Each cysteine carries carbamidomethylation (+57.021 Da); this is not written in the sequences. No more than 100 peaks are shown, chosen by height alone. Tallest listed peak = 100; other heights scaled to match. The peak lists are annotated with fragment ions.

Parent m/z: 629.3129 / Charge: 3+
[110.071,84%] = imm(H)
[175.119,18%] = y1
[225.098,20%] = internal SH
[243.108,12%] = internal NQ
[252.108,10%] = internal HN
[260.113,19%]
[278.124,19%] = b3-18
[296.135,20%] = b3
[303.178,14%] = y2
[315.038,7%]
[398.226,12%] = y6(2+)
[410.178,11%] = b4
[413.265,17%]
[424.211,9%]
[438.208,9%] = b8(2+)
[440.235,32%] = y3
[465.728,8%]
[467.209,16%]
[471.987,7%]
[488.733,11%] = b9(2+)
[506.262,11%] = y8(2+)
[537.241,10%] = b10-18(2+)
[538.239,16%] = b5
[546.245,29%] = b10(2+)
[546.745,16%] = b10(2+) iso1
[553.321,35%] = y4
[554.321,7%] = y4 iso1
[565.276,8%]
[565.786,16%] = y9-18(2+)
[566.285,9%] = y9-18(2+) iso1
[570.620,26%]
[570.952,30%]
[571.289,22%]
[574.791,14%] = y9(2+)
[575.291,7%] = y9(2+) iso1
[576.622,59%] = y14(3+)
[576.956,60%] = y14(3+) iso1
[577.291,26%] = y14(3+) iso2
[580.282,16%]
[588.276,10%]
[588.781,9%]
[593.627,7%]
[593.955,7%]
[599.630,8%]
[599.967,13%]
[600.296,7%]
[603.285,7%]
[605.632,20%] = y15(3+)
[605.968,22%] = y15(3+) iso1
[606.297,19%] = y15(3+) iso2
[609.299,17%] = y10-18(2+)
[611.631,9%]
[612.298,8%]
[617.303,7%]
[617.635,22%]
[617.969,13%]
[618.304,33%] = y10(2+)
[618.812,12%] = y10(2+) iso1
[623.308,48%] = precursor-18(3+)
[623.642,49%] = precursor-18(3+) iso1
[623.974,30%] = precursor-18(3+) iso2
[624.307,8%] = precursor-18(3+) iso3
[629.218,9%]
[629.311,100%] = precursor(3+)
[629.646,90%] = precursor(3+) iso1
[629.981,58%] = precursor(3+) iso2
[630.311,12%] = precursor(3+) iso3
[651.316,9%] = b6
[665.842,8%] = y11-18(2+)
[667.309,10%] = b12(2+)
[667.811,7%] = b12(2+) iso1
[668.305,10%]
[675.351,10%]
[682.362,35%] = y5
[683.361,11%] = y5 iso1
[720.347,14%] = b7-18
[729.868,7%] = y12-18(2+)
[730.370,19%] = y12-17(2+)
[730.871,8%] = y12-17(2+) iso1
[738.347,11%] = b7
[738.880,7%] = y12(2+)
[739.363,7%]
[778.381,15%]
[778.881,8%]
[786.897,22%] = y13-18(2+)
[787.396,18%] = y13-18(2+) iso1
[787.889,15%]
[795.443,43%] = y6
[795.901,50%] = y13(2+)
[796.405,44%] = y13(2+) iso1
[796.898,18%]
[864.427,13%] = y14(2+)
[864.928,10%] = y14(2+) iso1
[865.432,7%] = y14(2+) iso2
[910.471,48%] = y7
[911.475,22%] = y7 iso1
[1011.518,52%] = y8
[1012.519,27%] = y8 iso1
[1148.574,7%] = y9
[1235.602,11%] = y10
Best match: ASHNQLSHTDLELHQR - confident, 99%
Share of listed intensity explained: 80%; Taxon: Homo sapiens

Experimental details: The sample was obtained from Homo sapiens. Ions fragmented via HCD.